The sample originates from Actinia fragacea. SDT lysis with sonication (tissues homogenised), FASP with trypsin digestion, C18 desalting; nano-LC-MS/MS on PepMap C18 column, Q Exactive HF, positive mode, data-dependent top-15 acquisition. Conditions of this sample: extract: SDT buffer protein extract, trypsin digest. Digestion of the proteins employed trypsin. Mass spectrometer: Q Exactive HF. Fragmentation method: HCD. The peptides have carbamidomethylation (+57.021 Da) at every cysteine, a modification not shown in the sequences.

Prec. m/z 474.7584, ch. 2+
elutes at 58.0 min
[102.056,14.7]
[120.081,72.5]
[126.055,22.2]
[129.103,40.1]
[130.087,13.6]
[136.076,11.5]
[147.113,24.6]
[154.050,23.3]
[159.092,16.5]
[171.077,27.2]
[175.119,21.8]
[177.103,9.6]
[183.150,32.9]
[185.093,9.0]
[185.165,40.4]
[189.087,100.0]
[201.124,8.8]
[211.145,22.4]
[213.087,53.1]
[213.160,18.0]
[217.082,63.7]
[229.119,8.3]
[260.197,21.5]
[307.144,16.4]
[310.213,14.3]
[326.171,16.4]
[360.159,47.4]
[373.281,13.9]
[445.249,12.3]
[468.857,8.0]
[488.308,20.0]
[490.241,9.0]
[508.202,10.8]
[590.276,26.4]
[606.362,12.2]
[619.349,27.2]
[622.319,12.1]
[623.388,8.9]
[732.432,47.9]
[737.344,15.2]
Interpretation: SELMDLLK
Certainty: high, 99%
Chemical formula: C41H73N9O14S | Monoisotopic mass: 947.4998 Da | Mass error: +2.6 ppm | Explained intensity: 44% | Backbone bonds with an ion: 6 of 7 | Observed mass: 947.502 Da
Peak assignments: imm E at 102.06; y_1-H2O at 129.10; y_1-NH3 at 130.09; y_1 at 147.11; a_2 at 189.09; b_2 at 217.08; y_2 at 260.20; internal-LMD at 360.16; y_3 at 373.28; y_4 at 488.31; y_5 at 619.35; y_6 at 732.43